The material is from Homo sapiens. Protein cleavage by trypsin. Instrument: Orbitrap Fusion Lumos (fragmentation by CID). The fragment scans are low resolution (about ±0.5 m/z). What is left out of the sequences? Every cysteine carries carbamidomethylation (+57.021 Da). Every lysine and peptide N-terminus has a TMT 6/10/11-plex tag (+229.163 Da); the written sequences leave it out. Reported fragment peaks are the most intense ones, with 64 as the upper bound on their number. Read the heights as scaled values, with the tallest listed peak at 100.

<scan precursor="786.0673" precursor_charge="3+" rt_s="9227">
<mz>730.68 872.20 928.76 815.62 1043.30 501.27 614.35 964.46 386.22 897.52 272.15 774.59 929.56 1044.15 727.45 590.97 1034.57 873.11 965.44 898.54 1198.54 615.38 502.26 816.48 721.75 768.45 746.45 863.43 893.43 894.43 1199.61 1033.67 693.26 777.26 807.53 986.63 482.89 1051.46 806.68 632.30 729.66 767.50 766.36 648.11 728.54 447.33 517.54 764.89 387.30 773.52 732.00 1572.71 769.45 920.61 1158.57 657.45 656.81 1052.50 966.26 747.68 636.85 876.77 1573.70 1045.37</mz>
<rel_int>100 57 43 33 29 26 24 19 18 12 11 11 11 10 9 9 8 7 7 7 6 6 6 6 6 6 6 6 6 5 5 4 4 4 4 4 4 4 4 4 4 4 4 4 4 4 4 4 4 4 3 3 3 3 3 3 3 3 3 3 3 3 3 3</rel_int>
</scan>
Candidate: ECINFASFNFLGLLDNPR (very high)
Elemental formula: C104[13C]4H163N26[15N]O30S | Precursor mass error: -3.6 ppm | Intensity explained: 76% | Backbone bonds with an ion: 14 of 17 | Protein match: Serine palmitoyltransferase 1 (SPTLC1, O15269) | Protein positions: 99-116 | Species: Homo sapiens | Order not fixed by the main ion series: E1-I3, P17-R18
What each peak is: 730.68 [b10^2], 872.20 [b13^2], 928.76 [b14^2], 815.62 [b12^2], 1043.30 [b16^2], 501.27 [y4], 614.35 [y5], 964.46 [b6], 386.22 [y3], 897.52 [y8], 272.15 [y2], 727.45 [y6], 590.97 [b8-H2O^2], 965.44 [b6 isotope], 898.54 [y8 isotope], 1198.54 [b8], 615.38 [y5 isotope], 502.26 [y4 isotope], 746.45 [b4], 893.43 [b5], 1199.61 [b8 isotope], 1051.46 [b7], 632.30 [b3], 767.50 [y7-NH3], 766.36 [y7-H2O], 728.54 [y6 isotope], 387.30 [y3 isotope], 1572.71 [b11], 1158.57 [y10], 656.81 [b9^2], 1052.50 [b7 isotope], 1573.70 [b11 isotope]